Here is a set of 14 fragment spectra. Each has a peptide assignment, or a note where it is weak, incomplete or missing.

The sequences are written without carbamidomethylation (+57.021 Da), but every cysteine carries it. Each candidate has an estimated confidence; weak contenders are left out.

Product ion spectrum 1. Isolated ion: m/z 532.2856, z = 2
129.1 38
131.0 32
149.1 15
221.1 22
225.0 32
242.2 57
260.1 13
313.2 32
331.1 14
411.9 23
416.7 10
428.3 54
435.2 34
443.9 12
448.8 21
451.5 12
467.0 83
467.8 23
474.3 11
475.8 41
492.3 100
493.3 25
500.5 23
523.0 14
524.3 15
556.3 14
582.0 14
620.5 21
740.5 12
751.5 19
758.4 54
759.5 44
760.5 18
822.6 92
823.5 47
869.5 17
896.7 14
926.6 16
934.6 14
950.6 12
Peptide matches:
* IQAMKPM(ox)TK [0.99]
Calculated monoisotopic mass: 1062.5566 Da | Backbone bonds with an ion: 5 of 8 | Observed mass: 1062.557 Da | Residues the ladder does not order: P6-K9
Marked peaks:
492.3,y_4
620.5,y_5
751.5,y_6
822.6,y_7
411.9,y_7(2+)
950.6,y_8
475.8,y_8(2+)
242.2,b_2
313.2,b_3
129.1,y_1-H2O
474.3,y_4-H2O
493.3,y_4 13C
823.5,y_7 13C

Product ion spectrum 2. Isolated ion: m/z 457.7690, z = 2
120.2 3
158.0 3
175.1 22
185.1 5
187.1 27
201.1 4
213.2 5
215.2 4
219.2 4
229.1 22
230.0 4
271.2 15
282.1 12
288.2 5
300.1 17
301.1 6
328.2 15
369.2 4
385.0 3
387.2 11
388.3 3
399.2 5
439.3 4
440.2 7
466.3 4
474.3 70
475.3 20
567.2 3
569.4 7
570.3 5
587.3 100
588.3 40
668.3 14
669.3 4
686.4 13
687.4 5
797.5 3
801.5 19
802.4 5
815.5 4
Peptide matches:
* VQ(deam)VAQ(deam)VLR [0.99]
Calculated monoisotopic mass: 913.5233 Da | Backbone bonds with an ion: 7 of 7 | Observed mass: 913.523 Da | Residues the ladder does not order: none
Marked peaks:
175.1,y_1
288.2,y_2
387.2,y_3
587.3,y_5
686.4,y_6
815.5,y_7
229.1,b_2
328.2,b_3
399.2,b_4
158.0,y_1-NH3
271.2,y_2-NH3
369.2,y_3-H2O
569.4,y_5-H2O
797.5,y_7-H2O
201.1,a_2
300.1,a_3
388.3,y_3 13C
588.3,y_5 13C
687.4,y_6 13C

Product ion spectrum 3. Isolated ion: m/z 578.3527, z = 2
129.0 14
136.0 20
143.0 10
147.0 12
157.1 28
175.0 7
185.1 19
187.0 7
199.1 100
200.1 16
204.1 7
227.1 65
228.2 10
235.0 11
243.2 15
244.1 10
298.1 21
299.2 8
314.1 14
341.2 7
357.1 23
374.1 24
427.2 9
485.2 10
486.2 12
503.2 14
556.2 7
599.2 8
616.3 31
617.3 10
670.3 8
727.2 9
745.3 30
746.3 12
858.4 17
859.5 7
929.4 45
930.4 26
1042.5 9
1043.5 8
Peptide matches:
* IIALQ(deam)LPTTGK [0.65]
* ILAIELENLK [0.30]
Observed mass: 1154.691 Da
Marked peaks under the best match:
147.0,y_1
204.1,y_2
503.2,y_5
616.3,y_6
745.3,y_7
858.4,y_8
929.4,y_9
1042.5,y_10
227.1,b_2
298.1,b_3
129.0,y_1-H2O
187.0,y_2-NH3
485.2,y_5-H2O
486.2,y_5-NH3
243.2,y_5-H2O(2+)
599.2,y_6-NH3
199.1,a_2
617.3,y_6 13C
746.3,y_7 13C
859.5,y_8 13C
930.4,y_9 13C

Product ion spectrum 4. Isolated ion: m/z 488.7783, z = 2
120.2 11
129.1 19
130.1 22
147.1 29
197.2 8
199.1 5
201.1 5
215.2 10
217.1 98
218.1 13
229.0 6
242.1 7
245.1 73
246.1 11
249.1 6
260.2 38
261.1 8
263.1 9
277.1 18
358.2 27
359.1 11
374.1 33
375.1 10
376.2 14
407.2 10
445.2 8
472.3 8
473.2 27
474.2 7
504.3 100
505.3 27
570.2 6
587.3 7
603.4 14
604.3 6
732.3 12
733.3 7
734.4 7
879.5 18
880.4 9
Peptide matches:
* PFEVPFLK [0.90]
Calculated monoisotopic mass: 975.5430 Da | Backbone bonds with an ion: 7 of 7 | Observed mass: 975.542 Da | Residues the ladder does not order: none
Marked peaks:
147.1,y_1
260.2,y_2
407.2,y_3
504.3,y_4
603.4,y_5
732.3,y_6
879.5,y_7
245.1,b_2
374.1,b_3
473.2,b_4
570.2,b_5
129.1,y_1-H2O
130.1,y_1-NH3
242.1,y_2-H2O
217.1,a_2
445.2,a_4
120.2,F immonium
375.1,b_3 13C
474.2,b_4 13C
505.3,y_4 13C
604.3,y_5 13C
880.4,y_7 13C

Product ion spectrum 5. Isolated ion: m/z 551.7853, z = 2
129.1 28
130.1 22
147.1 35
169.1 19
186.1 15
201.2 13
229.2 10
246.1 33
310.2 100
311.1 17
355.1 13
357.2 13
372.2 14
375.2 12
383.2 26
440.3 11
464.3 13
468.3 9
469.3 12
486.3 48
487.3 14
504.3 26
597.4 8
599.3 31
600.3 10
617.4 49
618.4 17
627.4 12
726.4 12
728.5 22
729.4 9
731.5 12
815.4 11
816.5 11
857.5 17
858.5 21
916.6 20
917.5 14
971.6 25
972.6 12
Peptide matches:
* Q(deam)VQEN(deam)ELLK [0.98]
Calculated monoisotopic mass: 1101.5554 Da | Backbone bonds with an ion: 4 of 8 | Observed mass: 1101.556 Da | Residues the ladder does not order: Q1-V2, N5-L8
Marked peaks:
147.1,y_1
617.4,y_5
229.2,b_2
357.2,b_3
486.3,b_4
129.1,y_1-H2O
728.5,y_6-H2O
857.5,y_7-NH3
468.3,b_4-H2O
469.3,b_4-NH3
201.2,a_2
487.3,b_4 13C
618.4,y_5 13C
729.4,y_6-H2O 13C

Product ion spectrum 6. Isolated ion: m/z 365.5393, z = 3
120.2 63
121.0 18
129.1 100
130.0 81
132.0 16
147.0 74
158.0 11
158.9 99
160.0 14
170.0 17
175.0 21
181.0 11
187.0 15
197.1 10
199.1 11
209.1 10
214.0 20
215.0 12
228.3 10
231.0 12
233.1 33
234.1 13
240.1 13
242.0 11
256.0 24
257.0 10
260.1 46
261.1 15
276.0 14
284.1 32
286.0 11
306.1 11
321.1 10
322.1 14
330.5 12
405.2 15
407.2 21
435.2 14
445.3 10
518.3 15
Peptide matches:
* KMFLGKQ(deam)NK [0.60]
* KMFLGKQN(deam)K [0.10]
* FKEPWFLK [0.10]
Observed mass: 1093.596 Da
Marked peaks under the best match:
147.0,y_1
518.3,y_4
260.1,b_2
407.2,b_3
129.1,y_1-H2O
242.0,b_2-H2O
120.2,F immonium

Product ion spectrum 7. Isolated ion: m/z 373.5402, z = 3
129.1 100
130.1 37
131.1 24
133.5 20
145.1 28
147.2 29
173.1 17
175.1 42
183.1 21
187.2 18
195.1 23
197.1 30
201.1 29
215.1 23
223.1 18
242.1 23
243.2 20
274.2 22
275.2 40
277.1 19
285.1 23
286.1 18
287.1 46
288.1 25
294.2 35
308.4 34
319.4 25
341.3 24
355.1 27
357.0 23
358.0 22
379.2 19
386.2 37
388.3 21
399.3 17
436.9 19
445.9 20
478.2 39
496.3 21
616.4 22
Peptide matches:
* KQ(deam)KETELNK [0.60]
* GSGTAEVELKK [0.15]
* KQKETELN(deam)K [0.05]
Observed mass: 1117.599 Da
Marked peaks under the best match:
147.2,y_1
386.2,b_3
616.4,b_5
308.4,b_5(2+)
287.1,b_7(3+)
129.1,y_1-H2O

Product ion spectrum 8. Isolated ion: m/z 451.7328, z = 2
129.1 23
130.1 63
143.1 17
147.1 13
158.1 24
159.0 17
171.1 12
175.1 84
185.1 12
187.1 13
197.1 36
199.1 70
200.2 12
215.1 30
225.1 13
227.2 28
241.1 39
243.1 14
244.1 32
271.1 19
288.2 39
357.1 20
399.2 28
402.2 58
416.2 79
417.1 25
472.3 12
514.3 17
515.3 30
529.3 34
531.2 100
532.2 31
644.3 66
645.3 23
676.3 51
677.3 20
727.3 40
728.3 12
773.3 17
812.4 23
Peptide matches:
* Q(deam)Q(deam)LDGALR [0.85]
* EEEVQLR [0.10]
The evidence is split between these peptides.
Calculated monoisotopic mass: 901.4505 Da | Backbone bonds with an ion: 6 of 7 | Observed mass: 901.451 Da | Residues the ladder does not order: G5-A6
Marked peaks under the best match:
175.1,y_1
288.2,y_2
416.2,y_4
531.2,y_5
644.3,y_6
773.3,y_7
728.3,b_7
158.1,y_1-NH3
271.1,y_2-NH3
399.2,y_4-NH3
514.3,y_5-NH3
241.1,b_2-H2O
417.1,y_4 13C
532.2,y_5 13C
645.3,y_6 13C

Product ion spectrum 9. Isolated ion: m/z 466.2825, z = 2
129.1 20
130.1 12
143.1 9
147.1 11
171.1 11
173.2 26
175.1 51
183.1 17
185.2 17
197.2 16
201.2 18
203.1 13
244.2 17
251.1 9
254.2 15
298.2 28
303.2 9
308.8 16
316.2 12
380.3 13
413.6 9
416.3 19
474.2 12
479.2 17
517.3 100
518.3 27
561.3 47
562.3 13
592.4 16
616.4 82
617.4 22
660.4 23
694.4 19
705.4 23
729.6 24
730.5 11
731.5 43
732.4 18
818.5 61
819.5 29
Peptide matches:
* DSLVTLKR [0.90]
Calculated monoisotopic mass: 930.5498 Da | Backbone bonds with an ion: 5 of 7 | Observed mass: 930.550 Da | Residues the ladder does not order: D1-S2, K7-R8
Marked peaks:
303.2,y_2
416.3,y_3
517.3,y_4
616.4,y_5
308.8,y_5(2+)
729.6,y_6
203.1,b_2
316.2,b_3
298.2,b_3-H2O
175.1,y_1 or a_2
518.3,y_4 13C
617.4,y_5 13C
730.5,y_6 13C

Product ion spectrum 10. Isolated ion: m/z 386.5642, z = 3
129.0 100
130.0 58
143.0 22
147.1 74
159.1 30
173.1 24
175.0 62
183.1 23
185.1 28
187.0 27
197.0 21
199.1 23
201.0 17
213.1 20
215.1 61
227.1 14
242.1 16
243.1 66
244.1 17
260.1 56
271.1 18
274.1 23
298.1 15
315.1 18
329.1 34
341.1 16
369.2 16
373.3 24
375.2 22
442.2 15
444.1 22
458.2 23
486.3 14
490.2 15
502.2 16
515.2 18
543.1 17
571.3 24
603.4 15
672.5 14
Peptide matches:
* TLDNDILLIK [0.65]
* LN(deam)SGLGQ(deam)LILK [0.25]
* KADEVLEILK [0.05]
The evidence is split between these peptides.
Observed mass: 1156.671 Da
Marked peaks under the best match:
147.1,y_1
260.1,y_2
373.3,y_3
486.3,y_4
215.1,b_2
444.1,b_4
129.0,y_1-H2O
197.0,b_2-H2O
271.1,b_5-H2O(2+)
187.0,a_2 or y_3(2+)

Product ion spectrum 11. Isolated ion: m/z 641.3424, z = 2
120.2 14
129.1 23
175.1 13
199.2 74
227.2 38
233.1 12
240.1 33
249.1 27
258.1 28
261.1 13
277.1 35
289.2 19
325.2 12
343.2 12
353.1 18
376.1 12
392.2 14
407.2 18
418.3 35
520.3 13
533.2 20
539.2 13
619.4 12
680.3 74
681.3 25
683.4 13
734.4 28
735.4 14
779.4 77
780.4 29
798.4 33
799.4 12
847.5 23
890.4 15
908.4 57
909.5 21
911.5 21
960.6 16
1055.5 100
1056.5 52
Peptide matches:
* ILFEVM(ox)Q(deam)Q(deam)KK [0.99]
Calculated monoisotopic mass: 1280.6686 Da | Backbone bonds with an ion: 5 of 9 | Observed mass: 1280.670 Da | Residues the ladder does not order: Q7-K10
Marked peaks:
533.2,y_4
680.3,y_5
779.4,y_6
908.4,y_7
1055.5,y_8
227.2,b_2
129.1,y_1-H2O
890.4,y_7-H2O
199.2,a_2
120.2,F immonium
681.3,y_5 13C
780.4,y_6 13C
909.5,y_7 13C
1056.5,y_8 13C

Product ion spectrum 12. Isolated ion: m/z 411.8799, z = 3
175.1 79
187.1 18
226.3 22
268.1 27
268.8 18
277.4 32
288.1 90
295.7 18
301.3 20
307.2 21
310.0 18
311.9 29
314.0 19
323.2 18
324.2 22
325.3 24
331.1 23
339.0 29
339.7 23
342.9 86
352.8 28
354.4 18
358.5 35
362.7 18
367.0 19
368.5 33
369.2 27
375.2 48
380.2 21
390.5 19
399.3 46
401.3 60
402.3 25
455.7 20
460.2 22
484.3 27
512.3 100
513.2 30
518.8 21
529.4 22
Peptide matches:
* SVCGN(deam)SVQLIR [0.90]
* SVCGNSVQ(deam)LIR [0.05]
The site of the modification is ambiguous.
Calculated monoisotopic mass: 1232.6183 Da | Backbone bonds with an ion: 6 of 10 | Observed mass: 1232.618 Da | Residues the ladder does not order: S1-V2, C3-N5, S6-V7
Marked peaks under the best match:
175.1,y_1
288.1,y_2
401.3,y_3
529.4,y_4
358.5,y_6(2+)
187.1,b_2

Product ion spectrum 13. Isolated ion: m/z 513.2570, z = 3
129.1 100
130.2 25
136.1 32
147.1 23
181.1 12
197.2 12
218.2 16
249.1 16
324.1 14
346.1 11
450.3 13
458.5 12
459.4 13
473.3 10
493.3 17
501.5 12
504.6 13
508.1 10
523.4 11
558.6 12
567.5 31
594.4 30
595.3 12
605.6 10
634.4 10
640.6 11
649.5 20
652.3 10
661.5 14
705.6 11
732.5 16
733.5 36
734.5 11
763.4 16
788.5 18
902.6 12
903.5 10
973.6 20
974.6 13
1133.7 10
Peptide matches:
* KLYCANGHTFQAK [0.99]
Calculated monoisotopic mass: 1536.7507 Da | Backbone bonds with an ion: 9 of 12 | Observed mass: 1536.749 Da | Residues the ladder does not order: L2-Y3, G7-H8, F10-Q11
Marked peaks:
147.1,y_1
218.2,y_2
493.3,y_4
594.4,y_5
788.5,y_7
902.6,y_8
973.6,y_9
1133.7,y_10
567.5,y_10(2+)
705.6,y_12(2+)
523.4,b_9(2+)
129.1,y_1-H2O
136.1,Y immonium
595.3,y_5 13C
974.6,y_9 13C

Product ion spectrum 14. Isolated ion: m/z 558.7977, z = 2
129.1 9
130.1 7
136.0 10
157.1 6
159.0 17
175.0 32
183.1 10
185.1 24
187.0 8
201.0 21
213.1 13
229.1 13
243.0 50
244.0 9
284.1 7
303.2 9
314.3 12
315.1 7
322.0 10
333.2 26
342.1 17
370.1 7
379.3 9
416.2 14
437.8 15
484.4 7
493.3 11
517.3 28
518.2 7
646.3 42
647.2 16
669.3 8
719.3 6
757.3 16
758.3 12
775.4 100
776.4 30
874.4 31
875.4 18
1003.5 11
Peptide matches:
* LLDEQ(deam)LTQR [0.90]
* LLDEQLTQ(deam)R [0.05]
* LDLEQ(deam)LTQR [0.05]
Calculated monoisotopic mass: 1115.5823 Da | Backbone bonds with an ion: 6 of 8 | Observed mass: 1115.581 Da | Residues the ladder does not order: L2-D3, L6-T7
Marked peaks under the best match:
175.0,y_1
303.2,y_2
517.3,y_4
646.3,y_5
775.4,y_6
1003.5,y_8
342.1,b_3
157.1,y_1-H2O
757.3,y_6-H2O
379.3,y_6-H2O(2+)
493.3,y_8-H2O(2+)
314.3,a_3
518.2,y_4 13C
647.2,y_5 13C
776.4,y_6 13C

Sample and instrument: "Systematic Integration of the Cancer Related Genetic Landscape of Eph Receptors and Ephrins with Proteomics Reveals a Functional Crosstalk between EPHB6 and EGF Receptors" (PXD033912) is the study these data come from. The sample originates from Homo sapiens. The study builds a network of genetic interactions of Eph receptors and ephrins in cancer and validates it by focusing on EPHB6. Proximity biotinylation (BioID) in HEK293 cells compares EPHB6-BirA*-FLAG bait against a YFP-BirA*-FLAG control to find EPHB6-proximal proteins, such as ErbB family receptors. Tetracycline-induced Flp-In T-REx HEK293 cells, biotin 24 h, RIPA lysis, streptavidin pulldown, acid elution, SCX spin-tip trypsin digestion, StageTip C18 cleanup; nanoLC C18 90 min gradient, Orbitrap Fusion DDA, HCD, ion trap MS2. For these measurements the instrument was Orbitrap Fusion. Fragment masses are of low resolution, good to about 0.5 m/z.